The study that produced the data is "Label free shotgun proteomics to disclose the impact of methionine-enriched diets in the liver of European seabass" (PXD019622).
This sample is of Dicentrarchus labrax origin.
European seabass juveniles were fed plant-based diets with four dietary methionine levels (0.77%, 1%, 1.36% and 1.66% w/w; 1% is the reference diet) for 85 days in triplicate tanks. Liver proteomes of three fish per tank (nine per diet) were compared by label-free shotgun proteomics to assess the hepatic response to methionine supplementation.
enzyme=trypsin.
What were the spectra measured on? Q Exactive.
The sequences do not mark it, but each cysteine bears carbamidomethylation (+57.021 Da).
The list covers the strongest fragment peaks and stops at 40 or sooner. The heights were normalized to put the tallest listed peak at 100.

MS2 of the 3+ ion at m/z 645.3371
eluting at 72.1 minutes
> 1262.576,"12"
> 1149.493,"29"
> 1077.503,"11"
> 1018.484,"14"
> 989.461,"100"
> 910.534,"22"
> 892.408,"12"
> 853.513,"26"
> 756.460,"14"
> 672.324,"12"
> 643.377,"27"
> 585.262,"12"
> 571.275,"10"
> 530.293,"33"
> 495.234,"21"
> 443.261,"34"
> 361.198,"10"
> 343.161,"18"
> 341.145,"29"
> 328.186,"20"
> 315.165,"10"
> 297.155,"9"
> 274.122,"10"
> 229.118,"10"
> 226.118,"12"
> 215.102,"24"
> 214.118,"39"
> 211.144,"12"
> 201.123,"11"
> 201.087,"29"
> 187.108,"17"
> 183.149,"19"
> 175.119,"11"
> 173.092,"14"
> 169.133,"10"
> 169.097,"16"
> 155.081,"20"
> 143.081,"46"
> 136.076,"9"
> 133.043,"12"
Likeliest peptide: VNAGDQPGADVGPLISPQAK
Posterior probability: 0.90
Elemental formula: C83H136N24O29
Monoisotopic mass: 1932.9905 Da
Cleavages seen: 8 of 19
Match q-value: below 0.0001
Neutral mass: 1932.989 Da
Residues the ladder does not order: V1-N2, A3-Q6, P7-V11, P17-K20
Peak labels:
201.123	y2-NH3
214.118	b2
226.118	internal-PGA
297.155	internal-PQA
341.145	internal-DQP
343.161	internal-GADV
443.261	y4
530.293	y5
585.262	b6
643.377	y6
756.460	y7
853.513	y8
910.534	y9